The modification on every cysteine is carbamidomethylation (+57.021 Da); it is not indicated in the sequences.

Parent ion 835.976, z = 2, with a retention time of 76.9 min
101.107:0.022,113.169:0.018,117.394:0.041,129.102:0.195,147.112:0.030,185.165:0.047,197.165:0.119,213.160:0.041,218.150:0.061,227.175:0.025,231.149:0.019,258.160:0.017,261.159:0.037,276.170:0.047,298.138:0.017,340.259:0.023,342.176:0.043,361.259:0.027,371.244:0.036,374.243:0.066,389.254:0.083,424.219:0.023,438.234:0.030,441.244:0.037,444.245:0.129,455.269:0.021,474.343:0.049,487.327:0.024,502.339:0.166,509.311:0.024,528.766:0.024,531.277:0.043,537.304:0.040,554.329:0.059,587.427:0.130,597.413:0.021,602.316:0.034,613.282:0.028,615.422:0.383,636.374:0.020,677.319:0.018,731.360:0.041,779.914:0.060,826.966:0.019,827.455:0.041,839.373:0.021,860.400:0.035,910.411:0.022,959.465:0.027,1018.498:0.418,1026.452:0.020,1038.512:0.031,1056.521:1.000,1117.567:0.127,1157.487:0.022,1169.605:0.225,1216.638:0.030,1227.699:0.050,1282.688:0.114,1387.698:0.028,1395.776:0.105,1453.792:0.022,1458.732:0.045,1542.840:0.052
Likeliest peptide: KFLLLPVEEASPEAK (0.90)
PTMs: none; Elemental formula: C78H127N17O23; Calculated monoisotopic mass: 1669.9291 Da; Share of listed intensity explained: 71%; Order taken from the database: P12-E13
Peak identities:
- 101.107: a1
- 129.102: y1-H2O
- 147.112: y1
- 218.150: y2
- 227.175: LL internal
- 258.160: b2-H2O
- 261.159: FL internal
- 276.170: b2
- 298.138: PEA internal
- 340.259: LLL internal
- 361.259: a3
- 371.244: b3-H2O
- 374.243: FLL internal
- 389.254: b3
- 444.245: y4
- 474.343: a4
- 487.327: FLLL internal
- 502.339: b4
- 528.766: y10^2+
- 531.277: y5
- 587.427: a5
- 597.413: b5-H2O
- 602.316: y6
- 613.282: PVEEAS internal
- 615.422: b5
- 731.360: y7
- 826.966: precursor-H2O^2+
- 827.455: precursor-NH3^2+
- 860.400: y8
- 959.465: y9
- 1038.512: y10-H2O
- 1056.521: y10
- 1169.605: y11
- 1227.699: b11
- 1282.688: y12
- 1395.776: y13
- 1453.792: b13
- 1542.840: y14
Further peaks fit a co-eluting peptide: IVAGNVVPLMTSEGQR (2+, m/z 835.94): b2 213.160, b6 554.329, y6 677.319, y9 1018.498, y10 1117.567, y11 1216.638, y13 1387.698, y14 1458.732

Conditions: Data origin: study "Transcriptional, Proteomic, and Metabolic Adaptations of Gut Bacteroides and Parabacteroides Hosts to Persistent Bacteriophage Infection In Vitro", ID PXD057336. Peptides were generated by digestion with trypsin. MS/MS on Orbitrap Exploris 480, fragmentation by HCD.